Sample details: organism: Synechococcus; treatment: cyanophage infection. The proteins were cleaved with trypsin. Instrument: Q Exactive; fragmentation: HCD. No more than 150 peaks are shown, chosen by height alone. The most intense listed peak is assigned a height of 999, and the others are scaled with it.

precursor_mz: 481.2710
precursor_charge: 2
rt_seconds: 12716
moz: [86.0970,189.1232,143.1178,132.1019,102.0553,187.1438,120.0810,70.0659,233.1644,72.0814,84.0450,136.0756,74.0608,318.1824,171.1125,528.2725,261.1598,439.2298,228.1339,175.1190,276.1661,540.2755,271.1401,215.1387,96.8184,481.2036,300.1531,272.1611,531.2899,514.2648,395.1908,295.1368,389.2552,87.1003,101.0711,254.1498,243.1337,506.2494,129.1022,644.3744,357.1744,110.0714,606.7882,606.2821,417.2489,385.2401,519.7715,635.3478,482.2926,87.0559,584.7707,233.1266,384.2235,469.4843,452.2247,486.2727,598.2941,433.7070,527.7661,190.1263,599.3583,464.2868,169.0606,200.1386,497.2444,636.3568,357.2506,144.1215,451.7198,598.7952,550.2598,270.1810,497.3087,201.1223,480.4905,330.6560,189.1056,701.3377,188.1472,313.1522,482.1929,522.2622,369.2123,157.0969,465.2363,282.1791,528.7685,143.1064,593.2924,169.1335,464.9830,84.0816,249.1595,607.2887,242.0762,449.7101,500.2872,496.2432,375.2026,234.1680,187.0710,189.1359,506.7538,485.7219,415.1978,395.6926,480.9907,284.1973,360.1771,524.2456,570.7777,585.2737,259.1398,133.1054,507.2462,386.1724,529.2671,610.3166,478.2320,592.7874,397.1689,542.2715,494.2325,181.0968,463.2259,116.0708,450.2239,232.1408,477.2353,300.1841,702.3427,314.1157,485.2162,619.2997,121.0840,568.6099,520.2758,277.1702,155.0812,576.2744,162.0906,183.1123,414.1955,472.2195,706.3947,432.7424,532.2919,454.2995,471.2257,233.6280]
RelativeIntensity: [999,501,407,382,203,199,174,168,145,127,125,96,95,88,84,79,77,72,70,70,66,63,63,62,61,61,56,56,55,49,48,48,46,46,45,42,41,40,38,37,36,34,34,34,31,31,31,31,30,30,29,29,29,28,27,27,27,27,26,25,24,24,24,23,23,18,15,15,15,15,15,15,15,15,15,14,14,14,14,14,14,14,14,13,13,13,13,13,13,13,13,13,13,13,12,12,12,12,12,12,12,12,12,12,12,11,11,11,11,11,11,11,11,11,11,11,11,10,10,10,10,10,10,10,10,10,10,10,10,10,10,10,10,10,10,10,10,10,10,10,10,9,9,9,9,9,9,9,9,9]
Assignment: FLGVNLEGL (confidence 99%)
PTMs: none
Chemical formula: C45H72N10O13
Precursor mass error: -0.6 ppm
Intensity explained: 55%
Backbone bonds with an ion: 7 of 8
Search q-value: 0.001
Neutral mass: 960.527 Da
Residues whose order the peaks leave open: F1-L2
Peak identities: immonium L/I 86.0970, y2 189.1232, y1 132.1019, immonium E 102.0553, immonium F 120.0810, a2 233.1644, immonium V 72.0814, immonium E-H2O 84.0450, b3 318.1824, y2-H2O 171.1125, b2 261.1598, int(NL) 228.1339, int(GVN) 271.1401, int(LE-CO) 215.1387, y3-H2O 300.1531, b5 531.2899, b5-NH3 514.2648, a4 389.2552, immonium L/I iso1 87.1003, int(LE) 243.1337, int(GV-CO) 129.1022, b6 644.3744, int(NLE) 357.1744, b4 417.2489, immonium N 87.0559, int(LGVN) 384.2235, y2 iso1 190.1263, int(EG-H2O) 169.0606, int(NL-CO) 200.1386, int(LGV) 270.1810, int(GV) 157.0969, a2 iso1 234.1680, int(EG) 187.0710, y1 iso1 133.1054, immonium F iso1 121.0840, int(NLEG) 414.1955, b5 iso1 532.2919